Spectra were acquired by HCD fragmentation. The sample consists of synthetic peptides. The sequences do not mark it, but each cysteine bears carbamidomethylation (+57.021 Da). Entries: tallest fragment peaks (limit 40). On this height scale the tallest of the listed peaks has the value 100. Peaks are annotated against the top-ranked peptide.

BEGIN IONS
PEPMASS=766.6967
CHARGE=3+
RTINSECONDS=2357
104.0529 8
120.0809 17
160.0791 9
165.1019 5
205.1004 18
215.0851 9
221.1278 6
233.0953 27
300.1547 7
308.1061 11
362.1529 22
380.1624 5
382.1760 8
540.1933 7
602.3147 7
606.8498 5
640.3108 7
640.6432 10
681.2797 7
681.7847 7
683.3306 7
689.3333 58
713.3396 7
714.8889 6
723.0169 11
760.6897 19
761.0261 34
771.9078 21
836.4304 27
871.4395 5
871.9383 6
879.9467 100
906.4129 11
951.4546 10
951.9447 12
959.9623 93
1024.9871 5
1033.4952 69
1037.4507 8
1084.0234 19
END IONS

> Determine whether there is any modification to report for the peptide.
No, none.

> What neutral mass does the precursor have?
Result 2297.068 Da; calc: (m/z − 1.00728) × 3.

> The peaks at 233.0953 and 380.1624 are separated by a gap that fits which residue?
It works out to 147.0671, which fits phenylalanine (F) (residue mass 147.0684).

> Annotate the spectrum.
104.05 immonium M, 120.08 immonium F, 205.10 a2, 215.09 b2-H2O, 233.10 b2, 308.11 internal FC, 362.15 b3-H2O, 380.16 b3, 540.19 b4, 602.31 y5, 606.85 y10^2, 640.31 y16^3, 640.64 y16^3+i, 689.33 y17^3, 714.89 y12^2, 723.02 y18^3, 760.69 p-H2O^3, 761.03 p-NH3^3, 771.91 y13^2, 836.43 y14^2, 871.44 y15-NH3^2, 871.94 y15-NH3^2+i, 879.95 y15^2, 951.45 y16-NH3^2, 959.96 y16^2, 1024.99 y17-NH3^2, 1033.50 y17^2, 1084.02 y18^2

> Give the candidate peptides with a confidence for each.
MTFCSENTDDLLLRPTQEK [0.99]